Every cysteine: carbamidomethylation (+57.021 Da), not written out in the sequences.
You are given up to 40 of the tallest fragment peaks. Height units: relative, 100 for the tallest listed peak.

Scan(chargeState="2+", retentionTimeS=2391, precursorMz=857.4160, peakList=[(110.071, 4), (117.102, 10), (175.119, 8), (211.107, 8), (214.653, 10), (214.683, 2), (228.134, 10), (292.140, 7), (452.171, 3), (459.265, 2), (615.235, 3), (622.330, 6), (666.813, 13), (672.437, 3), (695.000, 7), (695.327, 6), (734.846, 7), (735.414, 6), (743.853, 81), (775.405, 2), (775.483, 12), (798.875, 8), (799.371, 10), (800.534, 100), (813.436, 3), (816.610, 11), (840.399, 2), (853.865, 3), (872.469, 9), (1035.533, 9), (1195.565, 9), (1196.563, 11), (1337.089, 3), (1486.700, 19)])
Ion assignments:
  110.071 imm. H
  175.119 y1
  211.107 b2-NH3
  228.134 b2
  292.140 internal-PGH
  452.171 internal-PGHC
  459.265 y4
  615.235 internal-PGHCY
  622.330 y5
  666.813 y10^2
  695.327 y11^2
  735.414 y6
  743.853 y12^2
  799.371 y13-NH3^2
  872.469 y7
  1035.533 y8
  1195.565 y9
  1196.563 y9 isotope
  1486.700 y12
Peptide: VQPGHCYHLYNGLR
How sure: 99%
Modified residues: only the fixed ones
Chemical formula: C76H112N24O20S
Backbone bonds with an ion: 10 of 13
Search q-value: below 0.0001
Source protein: ATP-dependent DNA/RNA helicase DHX36 (Dhx36, Q8VHK9)
Protein positions: 599-612
Taxon: Mus musculus
Neutral mass: 1712.817 Da
Order not fixed by the main ion series: V1-Q2, N11-L13

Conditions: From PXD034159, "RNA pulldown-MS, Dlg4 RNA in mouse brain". The biological material was derived from Mus musculus. Experimental condition: material: brain lysate; extract: RNA pulldown eluate (biotin elution). Enzymatic digestion was performed using trypsin. Instrument of acquisition: Q Exactive HF.